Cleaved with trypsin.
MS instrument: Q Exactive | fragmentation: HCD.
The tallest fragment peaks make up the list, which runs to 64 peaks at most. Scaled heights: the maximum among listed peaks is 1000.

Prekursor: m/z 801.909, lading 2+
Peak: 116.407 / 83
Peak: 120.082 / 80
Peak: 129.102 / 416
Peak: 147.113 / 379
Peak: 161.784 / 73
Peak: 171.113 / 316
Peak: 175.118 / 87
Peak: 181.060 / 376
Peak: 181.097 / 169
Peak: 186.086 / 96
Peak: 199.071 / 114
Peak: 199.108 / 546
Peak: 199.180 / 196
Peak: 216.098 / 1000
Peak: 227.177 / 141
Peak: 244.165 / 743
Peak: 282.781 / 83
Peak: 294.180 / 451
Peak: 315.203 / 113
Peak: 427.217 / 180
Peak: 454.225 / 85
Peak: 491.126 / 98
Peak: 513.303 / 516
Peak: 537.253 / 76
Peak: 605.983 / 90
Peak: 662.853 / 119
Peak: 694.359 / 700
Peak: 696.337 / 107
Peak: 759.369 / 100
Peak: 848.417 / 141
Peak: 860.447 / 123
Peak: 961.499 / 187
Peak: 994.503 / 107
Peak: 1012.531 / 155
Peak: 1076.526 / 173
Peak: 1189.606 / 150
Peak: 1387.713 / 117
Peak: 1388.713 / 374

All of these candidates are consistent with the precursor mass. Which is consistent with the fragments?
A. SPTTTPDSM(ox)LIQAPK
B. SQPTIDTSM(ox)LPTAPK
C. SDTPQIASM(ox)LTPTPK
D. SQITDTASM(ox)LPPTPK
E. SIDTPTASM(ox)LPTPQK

SQPTIDTSM(ox)LPTAPK, option B.

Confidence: 0.99
Peak annotations:
147.113,y1
244.165,y2
315.203,y3
513.303,y5
860.447,y8
961.499,y9
1076.526,y10
1189.606,y11
1387.713,y13
694.359,y13^2
216.098,b2
129.102,y1-18
1012.531,y10-64
199.071,b2-17
171.113,int PT-28
181.097,int PT-18
199.108,int PT
427.217,int PTID